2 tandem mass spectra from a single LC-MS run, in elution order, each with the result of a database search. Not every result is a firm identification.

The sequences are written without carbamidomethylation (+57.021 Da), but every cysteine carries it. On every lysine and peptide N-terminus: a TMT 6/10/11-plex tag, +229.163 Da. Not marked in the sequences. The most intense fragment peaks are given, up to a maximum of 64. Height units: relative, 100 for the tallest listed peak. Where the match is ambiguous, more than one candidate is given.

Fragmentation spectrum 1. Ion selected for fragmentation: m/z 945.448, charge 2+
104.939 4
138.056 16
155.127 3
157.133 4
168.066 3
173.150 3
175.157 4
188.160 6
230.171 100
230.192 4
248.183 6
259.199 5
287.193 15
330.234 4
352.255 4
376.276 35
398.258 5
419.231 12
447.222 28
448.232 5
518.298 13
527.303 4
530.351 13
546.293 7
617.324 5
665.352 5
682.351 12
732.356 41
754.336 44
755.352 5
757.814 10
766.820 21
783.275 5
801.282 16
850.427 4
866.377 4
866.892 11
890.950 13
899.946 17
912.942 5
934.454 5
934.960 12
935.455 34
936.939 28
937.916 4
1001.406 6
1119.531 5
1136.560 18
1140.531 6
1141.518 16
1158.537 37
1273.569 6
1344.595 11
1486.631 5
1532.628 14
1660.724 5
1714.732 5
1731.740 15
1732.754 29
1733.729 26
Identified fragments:
ion	m/z
intact tag	230.171
a1	259.199
b1	287.193
y1	376.276
a2	419.231
b2	447.222
a3	518.298
b3	546.293
b4	617.324
y3	665.352
b5	754.336
y5	850.427
prec-17^2	936.939
y8-17	1119.531
y8	1136.560
y9	1273.569
y10	1344.595
Top candidate: GCVADQSAANCEK plus a sodium ion in place of a proton (+21.982 Da), site not determined (good, 90%)
From protein: Albumin (ALB, P49064); Position in protein: 76-88; Organism: Felis catus

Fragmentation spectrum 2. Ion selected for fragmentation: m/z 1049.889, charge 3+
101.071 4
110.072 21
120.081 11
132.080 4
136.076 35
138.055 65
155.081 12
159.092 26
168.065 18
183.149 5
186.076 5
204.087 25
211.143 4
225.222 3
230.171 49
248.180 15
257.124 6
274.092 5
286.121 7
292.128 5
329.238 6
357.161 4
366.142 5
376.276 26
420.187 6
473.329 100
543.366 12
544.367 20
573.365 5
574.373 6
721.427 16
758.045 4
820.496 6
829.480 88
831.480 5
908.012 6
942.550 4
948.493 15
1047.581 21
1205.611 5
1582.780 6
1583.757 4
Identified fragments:
ion	m/z
Imm-Q	101.071
Imm-Y	136.076
internal PG	155.081
Imm-W	159.092
internal IP-28	183.149
internal IP	211.143
intact tag	230.171
internal QQ	257.124
internal PGM	286.121
internal YQ	292.128
b1	329.238
internal PGMA	357.161
internal W(+15.99)Y	366.142
y1	376.276
internal YQQ	420.187
y2	473.329
b3	543.366
y3	544.367
y6	829.480
y7	942.550
b7	948.493
b13	1582.780
Top candidate: VTISCTGIDSYVGW(+15.99)YQQIPGMAPK via the M+2 peak (tentative, 60%); something unlisted (tentative, 40%)

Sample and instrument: Sample organism: Felis catus. Sample details: material: serum. Digested with trypsin. Analysis was carried out on Q Exactive.